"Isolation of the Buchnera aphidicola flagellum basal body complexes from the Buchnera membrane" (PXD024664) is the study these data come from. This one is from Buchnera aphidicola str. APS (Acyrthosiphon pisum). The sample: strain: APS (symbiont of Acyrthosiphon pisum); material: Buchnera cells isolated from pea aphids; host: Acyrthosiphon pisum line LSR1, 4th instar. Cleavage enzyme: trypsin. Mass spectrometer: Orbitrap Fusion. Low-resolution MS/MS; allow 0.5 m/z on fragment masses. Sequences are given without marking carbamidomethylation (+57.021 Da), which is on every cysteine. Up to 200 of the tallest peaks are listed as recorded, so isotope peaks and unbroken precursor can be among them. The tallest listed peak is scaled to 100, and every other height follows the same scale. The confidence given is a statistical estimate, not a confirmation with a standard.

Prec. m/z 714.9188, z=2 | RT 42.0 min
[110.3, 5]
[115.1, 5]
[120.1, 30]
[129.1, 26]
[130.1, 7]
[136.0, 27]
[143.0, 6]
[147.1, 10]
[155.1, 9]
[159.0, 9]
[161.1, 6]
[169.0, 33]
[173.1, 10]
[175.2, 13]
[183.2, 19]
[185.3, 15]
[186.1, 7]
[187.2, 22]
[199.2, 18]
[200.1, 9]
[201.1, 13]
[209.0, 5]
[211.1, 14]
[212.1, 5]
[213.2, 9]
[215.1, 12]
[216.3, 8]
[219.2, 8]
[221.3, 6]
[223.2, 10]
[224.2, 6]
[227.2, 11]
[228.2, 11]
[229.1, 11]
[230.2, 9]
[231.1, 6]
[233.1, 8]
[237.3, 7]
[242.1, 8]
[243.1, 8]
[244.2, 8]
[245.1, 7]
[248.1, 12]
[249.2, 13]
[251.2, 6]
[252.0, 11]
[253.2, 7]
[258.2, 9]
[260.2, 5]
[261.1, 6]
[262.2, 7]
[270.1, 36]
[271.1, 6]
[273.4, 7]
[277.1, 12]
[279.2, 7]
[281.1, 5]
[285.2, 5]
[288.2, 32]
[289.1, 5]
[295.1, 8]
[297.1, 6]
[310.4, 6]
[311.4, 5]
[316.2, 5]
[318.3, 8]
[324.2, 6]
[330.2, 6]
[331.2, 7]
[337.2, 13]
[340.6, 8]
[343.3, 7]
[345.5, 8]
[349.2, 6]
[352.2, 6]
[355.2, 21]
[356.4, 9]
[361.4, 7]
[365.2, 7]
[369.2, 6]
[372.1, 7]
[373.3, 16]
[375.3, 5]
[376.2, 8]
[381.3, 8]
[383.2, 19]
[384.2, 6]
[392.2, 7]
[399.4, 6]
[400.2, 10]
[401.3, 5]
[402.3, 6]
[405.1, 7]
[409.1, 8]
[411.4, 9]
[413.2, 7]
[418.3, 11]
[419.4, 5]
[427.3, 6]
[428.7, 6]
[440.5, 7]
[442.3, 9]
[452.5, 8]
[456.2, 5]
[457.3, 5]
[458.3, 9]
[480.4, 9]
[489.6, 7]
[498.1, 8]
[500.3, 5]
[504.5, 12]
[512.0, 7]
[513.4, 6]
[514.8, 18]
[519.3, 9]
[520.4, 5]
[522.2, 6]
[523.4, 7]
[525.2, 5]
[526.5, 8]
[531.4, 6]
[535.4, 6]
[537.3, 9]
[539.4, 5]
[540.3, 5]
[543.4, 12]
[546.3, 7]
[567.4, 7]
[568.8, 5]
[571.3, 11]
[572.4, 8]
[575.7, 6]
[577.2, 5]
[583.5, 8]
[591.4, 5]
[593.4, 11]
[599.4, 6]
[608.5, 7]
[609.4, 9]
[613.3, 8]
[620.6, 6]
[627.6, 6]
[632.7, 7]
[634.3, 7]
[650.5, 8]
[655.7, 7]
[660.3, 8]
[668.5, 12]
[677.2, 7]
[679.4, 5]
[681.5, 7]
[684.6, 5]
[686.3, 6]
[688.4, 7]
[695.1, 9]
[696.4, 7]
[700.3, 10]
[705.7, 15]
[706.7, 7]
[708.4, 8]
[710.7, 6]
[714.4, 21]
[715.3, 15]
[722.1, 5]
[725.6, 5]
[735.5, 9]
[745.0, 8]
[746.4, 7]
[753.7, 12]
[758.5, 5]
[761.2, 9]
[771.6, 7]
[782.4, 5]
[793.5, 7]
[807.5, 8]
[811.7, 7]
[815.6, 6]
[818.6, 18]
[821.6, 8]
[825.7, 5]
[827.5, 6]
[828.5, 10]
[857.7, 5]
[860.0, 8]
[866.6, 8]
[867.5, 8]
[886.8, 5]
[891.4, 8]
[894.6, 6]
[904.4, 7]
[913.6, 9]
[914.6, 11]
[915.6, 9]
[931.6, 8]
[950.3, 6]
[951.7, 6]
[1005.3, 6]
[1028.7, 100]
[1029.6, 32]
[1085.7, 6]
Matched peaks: 147.1 y1 | 169.0 b2-H2O | 187.2 b2 | 260.2 a3 | 270.1 b3-H2O | 288.2 b3 | 373.3 a4 | 383.2 b4-H2O | 384.2 b4-H2O isotope | 418.3 y4 | 480.4 b5-H2O | 531.4 y5 | 593.4 b6-H2O | 650.5 y13++ | 818.6 y8 | 914.6 y9-NH3 | 931.6 y9 | 1028.7 y10 | 1029.6 y10 isotope
Hits:
1. EGTIPIISSIGITK (0.99)
Mods: none; Elemental formula: C64H113N15O21; Precursor mass error: -0.3 ppm; Matched intensity: 21%; Bond coverage: 9 of 13; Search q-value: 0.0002; Measured neutral mass: 1427.823 Da